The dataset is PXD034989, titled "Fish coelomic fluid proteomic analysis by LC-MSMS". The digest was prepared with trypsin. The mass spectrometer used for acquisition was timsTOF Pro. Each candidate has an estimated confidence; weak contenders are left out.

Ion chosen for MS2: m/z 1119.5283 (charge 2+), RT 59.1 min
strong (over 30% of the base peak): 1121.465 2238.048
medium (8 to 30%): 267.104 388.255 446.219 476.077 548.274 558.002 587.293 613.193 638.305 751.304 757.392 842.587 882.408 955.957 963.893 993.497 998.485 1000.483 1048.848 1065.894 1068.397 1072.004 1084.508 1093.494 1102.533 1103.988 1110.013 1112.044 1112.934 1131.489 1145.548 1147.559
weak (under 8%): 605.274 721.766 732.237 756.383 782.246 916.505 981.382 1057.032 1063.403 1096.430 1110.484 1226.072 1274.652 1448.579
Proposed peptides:
- AQEFQM[+15.9949]TLQFNQPVNPSDK | high
Modifications: oxidation on M6
Calculated mass: 2237.0423 Da
Intensity explained: 27%
Backbone bonds with an ion: 5 of 18
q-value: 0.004
Precursor neutral mass: 2237.042 Da
Order not shown by the fragments: A1-M6, T7-Q9, N11-Q12, P13-N15, P16-K19
Annotation:
y_4	446.219
b_6	751.304
y_7	756.383
y_9	998.485
b_9	1093.494
y_10	1145.548
precursor	2238.048